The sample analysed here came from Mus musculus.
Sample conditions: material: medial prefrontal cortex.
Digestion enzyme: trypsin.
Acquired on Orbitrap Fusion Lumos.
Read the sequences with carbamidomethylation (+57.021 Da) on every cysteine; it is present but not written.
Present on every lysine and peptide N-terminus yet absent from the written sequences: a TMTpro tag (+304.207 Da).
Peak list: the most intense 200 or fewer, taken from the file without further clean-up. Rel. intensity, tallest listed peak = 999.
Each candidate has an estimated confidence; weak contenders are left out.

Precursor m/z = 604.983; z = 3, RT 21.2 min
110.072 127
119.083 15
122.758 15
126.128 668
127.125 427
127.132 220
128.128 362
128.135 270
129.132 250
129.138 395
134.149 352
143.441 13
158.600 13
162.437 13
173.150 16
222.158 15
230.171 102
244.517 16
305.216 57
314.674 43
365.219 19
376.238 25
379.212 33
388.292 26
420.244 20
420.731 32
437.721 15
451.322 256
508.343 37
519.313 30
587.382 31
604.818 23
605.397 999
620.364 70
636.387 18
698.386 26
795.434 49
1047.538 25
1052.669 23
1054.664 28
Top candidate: DVTHTCPSCK (firm)
PTMs: only the fixed ones
Chemical formula: C63[13C]14H127N17[15N]4O24S2
Monoisotopic mass: 1811.9155 Da
Share of listed intensity explained: 70%
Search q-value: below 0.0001
Protein match: Cell death-inducing p53-target protein 1 (Cdip1, Q9DB75)
Position in protein: 189-198
Species: Mus musculus
Observed mass: 1811.927 Da
Explained peaks:
y1: 451.32
y3: 698.39
y4: 795.43
b1: 420.24
b2: 519.31
b3: 620.36
b4(2+): 379.21
b5-18(2+): 420.73
immonium H: 110.07
intact tag: 305.22
reporter ion: 126.13
reporter ion: 127.13
reporter ion: 127.13
reporter ion: 128.13
reporter ion: 128.14
reporter ion: 129.13
reporter ion: 129.14
reporter ion: 134.15